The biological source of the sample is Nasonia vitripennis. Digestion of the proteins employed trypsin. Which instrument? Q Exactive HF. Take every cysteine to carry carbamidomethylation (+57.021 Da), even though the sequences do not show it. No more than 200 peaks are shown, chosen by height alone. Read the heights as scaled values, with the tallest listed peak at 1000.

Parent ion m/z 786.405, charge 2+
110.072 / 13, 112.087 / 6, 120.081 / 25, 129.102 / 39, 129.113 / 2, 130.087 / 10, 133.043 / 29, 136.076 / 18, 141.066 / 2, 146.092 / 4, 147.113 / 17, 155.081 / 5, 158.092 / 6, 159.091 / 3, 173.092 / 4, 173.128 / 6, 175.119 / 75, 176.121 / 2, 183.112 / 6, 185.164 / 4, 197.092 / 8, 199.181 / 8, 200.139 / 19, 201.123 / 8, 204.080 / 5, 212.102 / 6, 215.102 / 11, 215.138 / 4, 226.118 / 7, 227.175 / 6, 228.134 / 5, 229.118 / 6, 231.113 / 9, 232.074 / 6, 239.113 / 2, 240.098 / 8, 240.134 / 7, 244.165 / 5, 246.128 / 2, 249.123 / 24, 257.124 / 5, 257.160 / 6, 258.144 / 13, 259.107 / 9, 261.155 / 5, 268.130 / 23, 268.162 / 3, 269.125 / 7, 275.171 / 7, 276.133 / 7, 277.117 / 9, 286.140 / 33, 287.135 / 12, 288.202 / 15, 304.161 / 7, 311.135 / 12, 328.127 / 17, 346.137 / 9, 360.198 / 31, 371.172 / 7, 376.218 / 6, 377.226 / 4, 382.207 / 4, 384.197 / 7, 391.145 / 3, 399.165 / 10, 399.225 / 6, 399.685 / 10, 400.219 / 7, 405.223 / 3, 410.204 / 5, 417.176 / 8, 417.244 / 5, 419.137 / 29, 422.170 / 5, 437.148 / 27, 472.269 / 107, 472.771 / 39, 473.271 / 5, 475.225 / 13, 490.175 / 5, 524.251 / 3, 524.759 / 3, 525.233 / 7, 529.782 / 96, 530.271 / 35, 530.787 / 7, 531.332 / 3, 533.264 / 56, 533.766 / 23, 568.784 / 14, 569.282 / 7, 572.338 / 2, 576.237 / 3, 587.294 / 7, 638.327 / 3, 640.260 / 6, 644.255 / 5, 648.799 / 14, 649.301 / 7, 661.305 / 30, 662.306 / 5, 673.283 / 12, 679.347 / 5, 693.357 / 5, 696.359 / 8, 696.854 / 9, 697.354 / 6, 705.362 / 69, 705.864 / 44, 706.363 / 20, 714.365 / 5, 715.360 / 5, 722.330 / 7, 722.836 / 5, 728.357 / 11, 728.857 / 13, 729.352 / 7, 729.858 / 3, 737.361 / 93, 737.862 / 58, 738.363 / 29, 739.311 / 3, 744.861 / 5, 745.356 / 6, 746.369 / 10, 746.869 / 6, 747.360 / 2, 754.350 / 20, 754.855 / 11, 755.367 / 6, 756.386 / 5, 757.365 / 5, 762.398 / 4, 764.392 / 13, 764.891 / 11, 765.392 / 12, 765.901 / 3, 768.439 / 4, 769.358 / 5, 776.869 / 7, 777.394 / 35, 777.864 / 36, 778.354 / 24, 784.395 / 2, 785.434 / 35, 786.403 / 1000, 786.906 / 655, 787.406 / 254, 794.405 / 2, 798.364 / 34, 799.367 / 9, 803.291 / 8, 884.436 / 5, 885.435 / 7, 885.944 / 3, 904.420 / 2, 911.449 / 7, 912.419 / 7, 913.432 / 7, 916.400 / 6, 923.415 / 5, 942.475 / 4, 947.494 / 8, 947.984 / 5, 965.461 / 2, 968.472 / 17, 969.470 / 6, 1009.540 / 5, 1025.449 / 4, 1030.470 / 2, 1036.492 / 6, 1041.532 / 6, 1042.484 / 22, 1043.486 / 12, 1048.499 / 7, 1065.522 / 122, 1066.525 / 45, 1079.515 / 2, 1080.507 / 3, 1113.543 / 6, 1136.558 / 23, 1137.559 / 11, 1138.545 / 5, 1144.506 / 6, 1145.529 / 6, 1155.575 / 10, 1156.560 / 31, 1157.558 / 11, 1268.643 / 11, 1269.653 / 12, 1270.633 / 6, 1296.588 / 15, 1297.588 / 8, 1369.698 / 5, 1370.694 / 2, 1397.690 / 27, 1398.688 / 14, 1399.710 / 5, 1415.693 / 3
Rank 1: [Acetyl]-ATAIDDRQELLER
Assignment confidence: high, 99%
Other candidates: nothing close
PTMs: acetylation on the N-terminus | Calculated monoisotopic mass: 1570.7951 Da | Cleavages seen: 9 of 12 | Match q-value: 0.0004 | Species: Nasonia vitripennis | Measured neutral mass: 1570.795 Da | Residues the ladder does not order: A1-T2, R7-E9
Peak identities: immonium R-17 at 112.087, immonium R at 129.113, y1-17 at 158.092, y1 at 175.119, y1 iso1 at 176.121, b2-18 at 197.092, b2 at 215.102, a3 at 258.144, b3-18 at 268.130, b3 at 286.140, y2-17 at 287.135, y2 at 304.161, b4 at 399.225, y3-17 at 400.219, y3 at 417.244, y7^2+ at 472.269, y7^2+ iso1 at 472.771, y7^2+ iso2 at 473.271, y8^2+ at 529.782, y9^2+ at 587.294, precursor-18^2+ at 777.394, precursor^2+ at 786.403, precursor^2+ iso1 at 786.906, precursor^2+ iso2 at 787.406, b9-17 at 1025.449, y8-17 at 1041.532, b9 at 1042.484, b9 iso1 at 1043.486, b10-17 at 1138.545, y9-17 at 1156.560, y9-17 iso1 at 1157.558, b11 at 1268.643, y10-17 at 1269.653, a12 at 1369.698, a12 iso1 at 1370.694, b12 at 1397.690, b12 iso1 at 1398.688
Likely co-fragmented peptide: EFCAPGLHWDANR (2+), giving b2 at 277.117, y3 at 360.198, b3 at 437.148, y4 at 475.225, y5 at 661.305, y6 at 798.364, y7 at 911.449, y8 at 968.472, y9 at 1065.522, y10 at 1136.558, y11 at 1296.588